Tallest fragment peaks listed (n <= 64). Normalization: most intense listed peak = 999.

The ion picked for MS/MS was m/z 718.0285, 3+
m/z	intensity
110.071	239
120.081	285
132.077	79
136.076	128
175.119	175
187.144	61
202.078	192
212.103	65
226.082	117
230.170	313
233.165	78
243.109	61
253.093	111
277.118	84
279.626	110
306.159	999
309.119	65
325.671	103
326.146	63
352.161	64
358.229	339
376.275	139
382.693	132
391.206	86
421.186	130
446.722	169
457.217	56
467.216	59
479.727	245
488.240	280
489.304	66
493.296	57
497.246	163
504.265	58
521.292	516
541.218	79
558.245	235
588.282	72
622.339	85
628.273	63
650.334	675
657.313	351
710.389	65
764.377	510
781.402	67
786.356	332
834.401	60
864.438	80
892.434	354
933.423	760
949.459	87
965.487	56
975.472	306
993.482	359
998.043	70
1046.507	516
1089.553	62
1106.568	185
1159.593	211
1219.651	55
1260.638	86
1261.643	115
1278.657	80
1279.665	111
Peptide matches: {"[+229.1629]-QYENQTLIFEVHDMR": "low, 50%", "[+229.1629]-QYENQTLLFEVHDMR": "low, 50%"}
Peak identities (best match): 175.119: y1; 306.159: y2; 421.186: y3; 558.245: y4; 279.626: y4 2+; 657.313: y5; 786.356: y6; 933.423: y7; 467.216: y7 2+; 1046.507: y8; 1159.593: y9; 1260.638: y10; 358.229: b1; 521.292: b2; 650.334: b3; 764.377: b4; 892.434: b5; 993.482: b6; 1106.568: b7; 1219.651: b8; 541.218: y4-NH3; 504.265: b2-NH3; 975.472: b6-H2O; 493.296: a2; 622.339: a3; 864.438: a5; 965.487: a6; 243.109: internal NQ; 253.093: internal HD; 277.118: internal FE; 352.161: internal VHD; 110.071: imm H; 120.081: imm F; 136.076: imm Y; 230.170: intact tag; 1261.643: y10 13C

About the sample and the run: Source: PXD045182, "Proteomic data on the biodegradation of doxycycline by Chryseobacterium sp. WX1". The sample comes from Chryseobacterium sp. P567. Sample conditions: strain: WX1; material: cells; time: 24 h; medium: doxycycline degradation medium. Proteins were subjected to digestion with trypsin. Which instrument and fragmentation? Orbitrap Exploris 480 and HCD.